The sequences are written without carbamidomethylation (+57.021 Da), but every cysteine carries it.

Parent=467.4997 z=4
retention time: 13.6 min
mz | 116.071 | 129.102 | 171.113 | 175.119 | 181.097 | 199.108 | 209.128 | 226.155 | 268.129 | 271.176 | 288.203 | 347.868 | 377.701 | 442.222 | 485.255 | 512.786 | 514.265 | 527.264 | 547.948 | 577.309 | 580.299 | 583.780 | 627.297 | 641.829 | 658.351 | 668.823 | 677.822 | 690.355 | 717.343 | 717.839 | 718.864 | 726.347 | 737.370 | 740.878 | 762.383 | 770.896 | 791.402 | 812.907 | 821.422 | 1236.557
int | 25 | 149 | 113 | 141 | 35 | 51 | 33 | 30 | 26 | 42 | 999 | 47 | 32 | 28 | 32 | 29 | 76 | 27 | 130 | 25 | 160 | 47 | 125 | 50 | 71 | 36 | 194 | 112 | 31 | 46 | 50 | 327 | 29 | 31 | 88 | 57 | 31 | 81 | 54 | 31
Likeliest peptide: KPTSGPEEARRPASDIR (prob. 99%)
PTMs: none
Chemical formula: C77H131N27O27
Measured neutral mass: 1865.970 Da
Residues whose order the peaks leave open: G5-E8, A9-R11, P12-D15
Interpreted peaks: 175.119 is y1, 199.108 is b4-NH3²⁺, 209.128 is b2-NH3, 226.155 is b2, 271.176 is y2-NH3, 288.203 is y2, 347.868 is y9³⁺, 485.255 is y13³⁺, 512.786 is y9-NH3²⁺, 514.265 is y14³⁺, 547.948 is y15³⁺, 577.309 is y10-NH3²⁺, 580.299 is y16³⁺, 641.829 is y11-NH3²⁺, 658.351 is y6, 690.355 is y12-NH3²⁺, 718.864 is y13-NH3²⁺, 762.383 is y14-NH3²⁺, 770.896 is y14²⁺, 812.907 is y15-NH3²⁺, 821.422 is y15²⁺

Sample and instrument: Sample details: run type: standard. Frag. method: HCD. No biological sample was used; the peptides were synthesised.